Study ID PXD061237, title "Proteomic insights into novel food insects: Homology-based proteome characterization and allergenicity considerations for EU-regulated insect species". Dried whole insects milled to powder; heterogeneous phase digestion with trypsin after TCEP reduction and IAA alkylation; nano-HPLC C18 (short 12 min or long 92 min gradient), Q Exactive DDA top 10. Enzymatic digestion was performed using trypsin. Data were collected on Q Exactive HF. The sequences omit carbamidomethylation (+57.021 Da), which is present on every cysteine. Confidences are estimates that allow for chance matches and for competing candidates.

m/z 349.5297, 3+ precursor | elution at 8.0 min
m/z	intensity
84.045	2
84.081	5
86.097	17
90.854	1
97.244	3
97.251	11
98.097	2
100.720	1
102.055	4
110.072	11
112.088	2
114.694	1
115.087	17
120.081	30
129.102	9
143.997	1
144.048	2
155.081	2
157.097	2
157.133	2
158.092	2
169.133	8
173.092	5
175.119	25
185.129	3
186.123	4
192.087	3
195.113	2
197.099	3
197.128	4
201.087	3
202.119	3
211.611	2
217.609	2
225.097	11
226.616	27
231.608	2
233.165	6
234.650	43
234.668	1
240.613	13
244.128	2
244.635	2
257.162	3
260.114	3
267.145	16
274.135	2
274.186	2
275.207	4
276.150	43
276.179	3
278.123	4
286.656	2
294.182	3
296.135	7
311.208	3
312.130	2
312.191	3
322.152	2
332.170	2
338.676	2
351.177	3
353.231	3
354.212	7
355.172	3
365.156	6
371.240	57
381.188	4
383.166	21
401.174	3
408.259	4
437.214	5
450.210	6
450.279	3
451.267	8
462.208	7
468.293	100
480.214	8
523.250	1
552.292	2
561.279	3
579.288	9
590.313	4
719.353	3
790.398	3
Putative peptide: ASHSPVPPVR, high
Elemental formula: C46H75N15O13
Share of listed intensity explained: 57%
Cleavages seen: 7 of 9
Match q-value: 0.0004
Precursor neutral mass: 1045.567 Da
What each peak is: {"y1": 175.119, "y2": 274.186, "y3": 371.240, "y3^2": 186.123, "y4": 468.293, "y4^2": 234.650, "b3": 296.135, "b4": 383.166, "b4^2": 192.087, "b5": 480.214, "b5^2": 240.613, "b6": 579.288, "b7^2": 338.676, "y1-17": 158.092, "y2-17": 257.162, "y3-18": 353.231, "y3-17": 354.212, "y4-18": 450.279, "y4-17": 451.267, "b3-18": 278.123, "b4-18": 365.156, "b5-18": 462.208, "b5-18^2": 231.608, "b6-18": 561.279, "a4": 355.172, "internal PV-28": 169.133, "internal PP": 195.113, "internal PV": 197.128, "internal SH": 225.097, "internal PVP": 294.182, "internal SHS": 312.130, "internal HSP": 322.152, "H immonium": 110.072, "R-17 immonium": 112.088}